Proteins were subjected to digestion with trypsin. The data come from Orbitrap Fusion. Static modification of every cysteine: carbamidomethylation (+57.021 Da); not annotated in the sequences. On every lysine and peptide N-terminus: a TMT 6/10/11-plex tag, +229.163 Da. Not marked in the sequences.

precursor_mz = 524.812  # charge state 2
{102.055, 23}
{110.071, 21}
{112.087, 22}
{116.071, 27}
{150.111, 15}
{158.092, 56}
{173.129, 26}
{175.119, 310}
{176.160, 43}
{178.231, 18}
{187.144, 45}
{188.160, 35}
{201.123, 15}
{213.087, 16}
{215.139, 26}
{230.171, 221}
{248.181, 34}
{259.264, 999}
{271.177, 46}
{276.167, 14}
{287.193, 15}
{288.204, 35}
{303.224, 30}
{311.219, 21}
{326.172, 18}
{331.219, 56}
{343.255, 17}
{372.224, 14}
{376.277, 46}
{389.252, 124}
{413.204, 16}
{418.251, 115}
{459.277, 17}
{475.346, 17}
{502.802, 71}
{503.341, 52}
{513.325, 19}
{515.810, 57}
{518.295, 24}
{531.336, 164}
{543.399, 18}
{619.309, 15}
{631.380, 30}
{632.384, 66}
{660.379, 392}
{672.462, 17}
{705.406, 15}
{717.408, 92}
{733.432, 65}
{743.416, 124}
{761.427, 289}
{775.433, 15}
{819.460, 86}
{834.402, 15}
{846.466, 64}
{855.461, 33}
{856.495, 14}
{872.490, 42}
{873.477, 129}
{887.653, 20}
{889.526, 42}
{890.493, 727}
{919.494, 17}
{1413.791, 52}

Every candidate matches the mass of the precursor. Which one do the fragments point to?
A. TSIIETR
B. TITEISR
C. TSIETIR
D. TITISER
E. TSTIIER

Result: C, TSIETIR. In terms of matched b and y ions, the counts are 7 for A, 2 for B, 10 for C, 2 for D and 5 for E.

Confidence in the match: 0.99
Fragment assignments:
102.06 immonium E
112.09 immonium R-NH3
158.09 y1-NH3
175.12 y1
230.17 cleaved tag
271.18 y2-NH3
288.20 y2
303.22 a1
331.22 b1
372.22 y3-NH3
389.25 y3
418.25 b2
503.34 a3
513.33 b3-H2O
515.81 precursor-H2O^2
518.30 y4
531.34 b3
631.38 y5
632.38 a4
660.38 b4
733.43 a5
743.42 b5-H2O
761.43 b5
856.50 b6-H2O